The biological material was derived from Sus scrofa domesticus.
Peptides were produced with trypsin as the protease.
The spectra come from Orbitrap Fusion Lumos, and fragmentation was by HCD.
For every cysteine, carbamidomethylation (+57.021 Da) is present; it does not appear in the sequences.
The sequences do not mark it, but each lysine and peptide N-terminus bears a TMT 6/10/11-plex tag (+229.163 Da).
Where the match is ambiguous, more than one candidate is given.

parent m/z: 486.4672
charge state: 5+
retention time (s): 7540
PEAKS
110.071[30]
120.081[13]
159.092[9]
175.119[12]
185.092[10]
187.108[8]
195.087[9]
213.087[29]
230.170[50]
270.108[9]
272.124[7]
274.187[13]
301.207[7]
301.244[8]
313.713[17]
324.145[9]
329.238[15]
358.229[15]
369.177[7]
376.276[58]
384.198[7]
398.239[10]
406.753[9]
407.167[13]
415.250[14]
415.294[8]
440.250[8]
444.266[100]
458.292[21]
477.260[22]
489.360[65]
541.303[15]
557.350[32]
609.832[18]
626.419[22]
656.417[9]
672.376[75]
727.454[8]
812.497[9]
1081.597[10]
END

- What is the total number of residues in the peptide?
  Residue count: 18.

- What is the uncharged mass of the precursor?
  Result 2427.300 Da; calc: (m/z − 1.00728) × 5.

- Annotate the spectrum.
  y1 376.276; y2 489.360; y3 626.419; y3 2+ 313.713; y4 812.497; y4 2+ 406.753; y7 1081.597; y7 2+ 541.303; y8 2+ 609.832; b1 329.238; b2 444.266; b3 557.350; b4 672.376; y4-NH3 2+ 398.239; a1 301.244; internal PD-CO 185.092; internal HG 195.087; internal PD 213.087; internal GPD 270.108; internal DVG 272.124; internal WH 324.145; internal PDVG 369.177; internal HGPD 407.167; imm(H) 110.071; imm(W) 159.092; whole tag 230.170

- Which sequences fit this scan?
  VDIDAPDVGVHGPDWHLK (confidence 99%)